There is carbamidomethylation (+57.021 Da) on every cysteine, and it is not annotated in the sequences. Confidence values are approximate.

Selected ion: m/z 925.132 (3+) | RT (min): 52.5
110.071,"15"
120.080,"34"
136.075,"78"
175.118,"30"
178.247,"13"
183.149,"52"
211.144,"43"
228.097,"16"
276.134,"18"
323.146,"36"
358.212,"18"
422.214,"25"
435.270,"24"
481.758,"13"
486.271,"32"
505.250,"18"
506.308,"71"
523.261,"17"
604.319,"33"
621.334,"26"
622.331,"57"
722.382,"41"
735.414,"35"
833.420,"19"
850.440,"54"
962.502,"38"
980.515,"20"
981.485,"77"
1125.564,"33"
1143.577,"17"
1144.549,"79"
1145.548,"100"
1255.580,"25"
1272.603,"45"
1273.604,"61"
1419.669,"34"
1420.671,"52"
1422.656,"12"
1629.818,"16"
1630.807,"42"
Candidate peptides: {"GQHVTVISGTYPLFQYMQTDAFIR at M+1": "fairly high"}
Elemental formula: C127H190N32O36S; Cleavages seen: 17 of 23
Peak labels:
ion	m/z
y(1) +R	175.118
y(3) +FI	435.270
y(4) +A	506.308
y(5) +D	621.334
y(6) +T	722.382
y(7) +Q	850.440
y(8) +M	981.485
y(9) +Y	1144.549
y(10) +Q	1272.603
y(11) +F	1419.669
y(13) +PL	1629.818
y(19) 2+	1125.564
b(3) +GQH	323.146
b(4) +V	422.214
b(5) +T	523.261
b(6) +V	622.331
b(7) +I	735.414
b(10) +SGT	980.515
b(11) +Y	1143.577
y(7)-NH3	833.420
y(10)-NH3	1255.580
b(5)-H2O	505.250
b(6)-H2O	604.319
b(10)-H2O	962.502
b(10)-H2O 2+	481.758
int. PL-CO	183.149
int. PL	211.144
int. FQ	276.134
int. PLF	358.212
int. PLFQ	486.271
imm(H)	110.071
imm(F)	120.080
imm(Y)	136.075
y(9) M+1	1145.548
y(10) M+1	1273.604
y(11) M+1	1420.671

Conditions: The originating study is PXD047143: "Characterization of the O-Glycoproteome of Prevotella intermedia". Sampled organism(s): Prevotella intermedia ATCC 25611 = DSM 20706. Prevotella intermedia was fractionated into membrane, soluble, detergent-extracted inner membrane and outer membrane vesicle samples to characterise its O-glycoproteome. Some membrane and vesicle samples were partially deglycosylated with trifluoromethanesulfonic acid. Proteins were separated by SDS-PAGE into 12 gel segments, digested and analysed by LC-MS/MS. Sample conditions: strain: ATCC 25611. The sample was digested using trypsin. Measurements were performed with Orbitrap Fusion Lumos as the instrument.